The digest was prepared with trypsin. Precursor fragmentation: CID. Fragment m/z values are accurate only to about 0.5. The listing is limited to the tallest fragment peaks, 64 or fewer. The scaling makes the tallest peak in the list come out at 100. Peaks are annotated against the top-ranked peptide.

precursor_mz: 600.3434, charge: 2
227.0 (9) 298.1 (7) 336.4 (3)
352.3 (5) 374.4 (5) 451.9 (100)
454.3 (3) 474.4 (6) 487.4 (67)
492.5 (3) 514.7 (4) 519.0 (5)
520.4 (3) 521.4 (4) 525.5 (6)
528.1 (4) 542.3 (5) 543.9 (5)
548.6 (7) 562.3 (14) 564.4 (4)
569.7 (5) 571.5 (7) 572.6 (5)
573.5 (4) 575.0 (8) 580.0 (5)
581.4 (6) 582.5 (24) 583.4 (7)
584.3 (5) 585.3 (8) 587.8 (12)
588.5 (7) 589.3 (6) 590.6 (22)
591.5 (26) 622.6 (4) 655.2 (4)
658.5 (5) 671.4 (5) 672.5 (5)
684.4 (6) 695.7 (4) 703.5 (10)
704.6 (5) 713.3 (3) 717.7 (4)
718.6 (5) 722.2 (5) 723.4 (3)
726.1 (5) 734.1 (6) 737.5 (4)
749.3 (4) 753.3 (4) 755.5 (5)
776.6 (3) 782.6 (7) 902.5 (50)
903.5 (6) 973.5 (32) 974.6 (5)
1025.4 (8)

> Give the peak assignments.
474.4: y4+ | 658.5: y6+ | 902.5: y8+ | 451.9: y8++ | 973.5: y9+ | 487.4: y9++ | 227.0: b2+ | 298.1: b3+ | 542.3: b5+ | 655.2: b6+ | 1025.4: b10+ | 591.5: p-H2O++ | 903.5: y8+ iso1 | 974.6: y9+ iso1

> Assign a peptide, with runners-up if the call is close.
ILAPM(ox)LAEAVR
How sure: 99%
Other contenders: none close

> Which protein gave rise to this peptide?
Trifunctional enzyme subunit alpha, mitochondrial (CGI_10023439, K1QSX8), residues 1926 to 1936; the same sequence is also encoded elsewhere (other genes: 4).

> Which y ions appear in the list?
y4, y6, y8 and y9.